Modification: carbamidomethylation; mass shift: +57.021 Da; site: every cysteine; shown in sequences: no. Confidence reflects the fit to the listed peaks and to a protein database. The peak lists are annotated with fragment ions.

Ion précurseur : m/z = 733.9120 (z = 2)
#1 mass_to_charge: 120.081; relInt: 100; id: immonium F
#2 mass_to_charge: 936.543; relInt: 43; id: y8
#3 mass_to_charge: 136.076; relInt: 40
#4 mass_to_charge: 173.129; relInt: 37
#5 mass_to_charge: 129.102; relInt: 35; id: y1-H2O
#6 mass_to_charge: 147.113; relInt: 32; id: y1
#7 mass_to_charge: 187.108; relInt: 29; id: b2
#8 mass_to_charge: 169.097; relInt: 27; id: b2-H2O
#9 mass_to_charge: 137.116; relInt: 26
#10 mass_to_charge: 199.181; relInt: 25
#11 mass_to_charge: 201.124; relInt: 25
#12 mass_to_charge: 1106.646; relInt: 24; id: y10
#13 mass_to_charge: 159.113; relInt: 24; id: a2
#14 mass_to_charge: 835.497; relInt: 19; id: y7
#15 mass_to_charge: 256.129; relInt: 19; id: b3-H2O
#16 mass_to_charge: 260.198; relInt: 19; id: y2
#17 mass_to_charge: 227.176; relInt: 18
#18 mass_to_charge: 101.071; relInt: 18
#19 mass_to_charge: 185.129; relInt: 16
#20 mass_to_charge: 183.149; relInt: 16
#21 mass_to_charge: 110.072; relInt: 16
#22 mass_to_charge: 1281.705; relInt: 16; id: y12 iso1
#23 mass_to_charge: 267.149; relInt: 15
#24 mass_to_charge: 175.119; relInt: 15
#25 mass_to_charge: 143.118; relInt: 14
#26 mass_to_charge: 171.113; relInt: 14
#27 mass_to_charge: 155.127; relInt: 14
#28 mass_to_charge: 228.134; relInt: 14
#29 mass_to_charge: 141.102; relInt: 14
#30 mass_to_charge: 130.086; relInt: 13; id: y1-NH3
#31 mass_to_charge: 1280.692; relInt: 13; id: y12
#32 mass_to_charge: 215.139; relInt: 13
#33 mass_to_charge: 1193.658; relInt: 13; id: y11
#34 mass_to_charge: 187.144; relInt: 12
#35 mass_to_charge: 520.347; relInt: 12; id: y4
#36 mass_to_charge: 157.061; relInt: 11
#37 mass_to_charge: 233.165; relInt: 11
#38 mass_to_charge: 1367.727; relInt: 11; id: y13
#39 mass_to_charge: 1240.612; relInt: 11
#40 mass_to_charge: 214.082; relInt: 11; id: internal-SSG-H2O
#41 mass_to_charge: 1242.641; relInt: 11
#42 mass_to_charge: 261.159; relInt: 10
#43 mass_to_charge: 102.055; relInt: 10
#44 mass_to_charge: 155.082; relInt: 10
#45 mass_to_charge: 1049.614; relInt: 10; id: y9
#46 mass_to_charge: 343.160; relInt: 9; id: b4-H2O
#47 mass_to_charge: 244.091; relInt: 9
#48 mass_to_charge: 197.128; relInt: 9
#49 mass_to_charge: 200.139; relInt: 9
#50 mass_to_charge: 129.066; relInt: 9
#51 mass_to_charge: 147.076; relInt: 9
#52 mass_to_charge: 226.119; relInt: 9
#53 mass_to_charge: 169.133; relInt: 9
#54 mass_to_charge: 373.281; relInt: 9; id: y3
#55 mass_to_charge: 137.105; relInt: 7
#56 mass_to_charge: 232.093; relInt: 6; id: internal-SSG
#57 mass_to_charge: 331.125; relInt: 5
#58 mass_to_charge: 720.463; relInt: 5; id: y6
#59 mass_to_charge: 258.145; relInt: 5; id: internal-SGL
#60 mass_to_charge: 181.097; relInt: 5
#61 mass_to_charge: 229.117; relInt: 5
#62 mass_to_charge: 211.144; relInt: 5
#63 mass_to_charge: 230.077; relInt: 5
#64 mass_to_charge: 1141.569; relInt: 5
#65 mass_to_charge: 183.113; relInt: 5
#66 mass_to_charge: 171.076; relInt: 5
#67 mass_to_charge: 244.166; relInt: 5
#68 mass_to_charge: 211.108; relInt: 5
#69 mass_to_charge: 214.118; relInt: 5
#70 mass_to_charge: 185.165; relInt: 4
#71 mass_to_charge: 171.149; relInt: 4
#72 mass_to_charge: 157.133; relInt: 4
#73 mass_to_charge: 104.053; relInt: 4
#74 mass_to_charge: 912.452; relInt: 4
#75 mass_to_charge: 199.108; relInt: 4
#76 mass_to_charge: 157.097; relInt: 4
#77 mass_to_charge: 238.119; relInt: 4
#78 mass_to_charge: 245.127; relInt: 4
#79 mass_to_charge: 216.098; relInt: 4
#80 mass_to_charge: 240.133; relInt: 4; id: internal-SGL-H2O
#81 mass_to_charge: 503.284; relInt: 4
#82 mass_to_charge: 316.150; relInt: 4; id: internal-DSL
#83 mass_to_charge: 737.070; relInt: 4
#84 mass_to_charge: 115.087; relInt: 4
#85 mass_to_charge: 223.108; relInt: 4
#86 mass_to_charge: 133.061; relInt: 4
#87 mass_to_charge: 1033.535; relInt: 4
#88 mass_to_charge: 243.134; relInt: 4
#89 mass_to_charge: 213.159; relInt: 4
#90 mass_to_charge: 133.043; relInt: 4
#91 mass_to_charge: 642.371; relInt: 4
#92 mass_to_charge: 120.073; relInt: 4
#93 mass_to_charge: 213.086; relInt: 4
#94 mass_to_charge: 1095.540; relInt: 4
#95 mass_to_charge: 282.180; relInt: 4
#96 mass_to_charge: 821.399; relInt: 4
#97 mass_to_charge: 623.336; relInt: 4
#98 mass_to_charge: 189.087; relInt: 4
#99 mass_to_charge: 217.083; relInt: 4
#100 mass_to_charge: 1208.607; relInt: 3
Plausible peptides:
1) VSSSGLTDSLFILK (99%)
Monoisotopic mass: 1465.8028 Da; Mass error: +4.5 ppm; Share of listed intensity explained: 43%; Cleavages seen: 12 of 13

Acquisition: The sample material stems from Homo sapiens. Recorded for this sample: material: formalin-fixed paraffin-embedded tumor tissue; clinical group: diffuse large B-cell lymphoma; mixed: patient tumor and super-SILAC cell line standard; extract: tryptic peptides, strong anion exchange fractionation. The digestion used trypsin. Tandem mass spectra were obtained by HCD.